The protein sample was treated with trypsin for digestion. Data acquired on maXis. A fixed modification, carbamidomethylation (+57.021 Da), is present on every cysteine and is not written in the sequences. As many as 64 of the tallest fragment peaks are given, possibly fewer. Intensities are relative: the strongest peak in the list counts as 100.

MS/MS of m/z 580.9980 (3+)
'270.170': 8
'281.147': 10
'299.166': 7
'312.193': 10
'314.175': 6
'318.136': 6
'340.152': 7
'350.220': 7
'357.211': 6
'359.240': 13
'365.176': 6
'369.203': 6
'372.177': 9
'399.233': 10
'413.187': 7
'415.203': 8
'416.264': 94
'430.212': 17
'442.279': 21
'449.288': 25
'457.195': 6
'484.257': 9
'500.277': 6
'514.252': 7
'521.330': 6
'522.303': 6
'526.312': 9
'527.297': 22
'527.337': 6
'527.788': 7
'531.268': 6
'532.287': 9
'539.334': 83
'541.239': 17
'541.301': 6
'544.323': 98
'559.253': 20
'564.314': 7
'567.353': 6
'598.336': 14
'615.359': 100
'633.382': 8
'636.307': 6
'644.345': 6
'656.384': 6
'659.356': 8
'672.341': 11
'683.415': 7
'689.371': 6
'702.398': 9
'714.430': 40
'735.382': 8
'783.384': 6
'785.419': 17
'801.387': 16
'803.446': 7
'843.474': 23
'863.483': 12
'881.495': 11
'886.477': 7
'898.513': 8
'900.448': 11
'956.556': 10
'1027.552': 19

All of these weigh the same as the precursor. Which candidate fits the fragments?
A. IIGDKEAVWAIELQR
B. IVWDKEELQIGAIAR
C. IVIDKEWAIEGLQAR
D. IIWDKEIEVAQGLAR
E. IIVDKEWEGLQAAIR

Answer: D
How many b and y ions does each candidate match? 1 for A, 3 for B, 1 for C, 11 for D and 1 for E.

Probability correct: 0.99
Fragment assignments:
- y3+, 359.240
- y4+, 416.264
- y5+, 544.323
- y6+, 615.359
- y7+, 714.430
- y8+, 843.474
- y9+, 956.556
- b5+, 656.384
- b6+, 785.419
- b7+, 898.513
- b8+, 1027.552
- y4-NH3+, 399.233
- y5-NH3+, 527.297
- y6-NH3+, 598.336
- b7-NH3+, 881.495
- internal EIE, 372.177
- internal IWD, 415.203
- internal WDK, 430.212
- internal KEIE, 500.277
- internal WDKE, 559.253